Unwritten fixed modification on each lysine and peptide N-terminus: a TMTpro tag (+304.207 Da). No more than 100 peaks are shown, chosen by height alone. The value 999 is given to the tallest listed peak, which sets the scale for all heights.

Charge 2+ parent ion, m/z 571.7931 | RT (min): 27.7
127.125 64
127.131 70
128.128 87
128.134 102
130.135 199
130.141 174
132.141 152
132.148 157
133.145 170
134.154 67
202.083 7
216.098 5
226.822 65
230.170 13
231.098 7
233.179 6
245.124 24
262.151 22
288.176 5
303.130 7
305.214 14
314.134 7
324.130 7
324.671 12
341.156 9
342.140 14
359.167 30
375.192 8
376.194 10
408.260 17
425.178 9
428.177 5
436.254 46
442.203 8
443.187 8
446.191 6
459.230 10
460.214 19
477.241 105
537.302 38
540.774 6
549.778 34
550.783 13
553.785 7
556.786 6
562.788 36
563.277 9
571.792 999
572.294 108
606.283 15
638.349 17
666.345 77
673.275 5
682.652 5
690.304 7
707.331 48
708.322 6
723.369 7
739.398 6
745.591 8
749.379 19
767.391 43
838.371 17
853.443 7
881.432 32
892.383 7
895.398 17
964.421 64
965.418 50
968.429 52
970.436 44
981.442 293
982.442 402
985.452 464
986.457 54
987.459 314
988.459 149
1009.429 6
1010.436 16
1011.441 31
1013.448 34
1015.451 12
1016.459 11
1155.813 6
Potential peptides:
  MTETNSR, probability 98%
PTMs: only the fixed ones
Formula: C39[13C]7H80N12[15N]2O17S
Calculated mass: 1141.5722 Da
Mass error: -0.5 ppm
Backbone bonds with an ion: 5 of 6
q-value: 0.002
From protein: Small ribosomal subunit protein uS17 (rpsQ, Q6MJ23)
Residues: 1-7
Peak annotations:
| m/z | ion |
|---|---|
| 262.15 | y2 |
| 376.19 | y3 |
| 477.24 | y4 |
| 606.28 | y5 |
| 707.33 | y6 |
| 436.25 | b1 |
| 537.30 | b2 |
| 666.35 | b3 |
| 767.39 | b4 |
| 881.43 | b5 |
| 245.12 | y2-NH3 |
| 359.17 | y3-NH3 |
| 459.23 | y4-H2O |
| 460.21 | y4-NH3 |
| 690.30 | y6-NH3 |
| 749.38 | b4-H2O |
| 408.26 | a1 |
| 638.35 | a3 |
| 739.40 | a4 |
| 853.44 | a5 |
| 562.79 | precursor-H2O++ |
| 563.28 | precursor-NH3++ |
| 571.79 | precursor++ |
| 303.13 | internal TNS |
| 446.19 | internal TETN |
| 305.21 | intact tag |
| 127.13 | tag reporter |
| 127.13 | tag reporter |
| 128.13 | tag reporter |
| 128.13 | tag reporter |
| 130.14 | tag reporter |
| 130.14 | tag reporter |
| 132.14 | tag reporter |
| 132.15 | tag reporter |
| 133.15 | tag reporter |
| 134.15 | tag reporter |
| 572.29 | precursor++ 13C |

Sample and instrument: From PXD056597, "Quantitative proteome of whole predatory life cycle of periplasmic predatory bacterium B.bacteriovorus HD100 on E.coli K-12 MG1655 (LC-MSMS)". Material from Bdellovibrio bacteriovorus HD100 was analysed. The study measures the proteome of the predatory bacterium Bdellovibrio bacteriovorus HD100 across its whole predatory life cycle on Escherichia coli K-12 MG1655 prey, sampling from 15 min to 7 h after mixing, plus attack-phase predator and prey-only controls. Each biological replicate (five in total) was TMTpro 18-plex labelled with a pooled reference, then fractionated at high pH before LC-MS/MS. Experimental condition: strain: HD100 and K-12 MG1655; material: cell pellet; genotype: wild type; medium: Ca/HEPES buffer. The digesting enzyme was trypsin. Spectrometer: Orbitrap Fusion Lumos.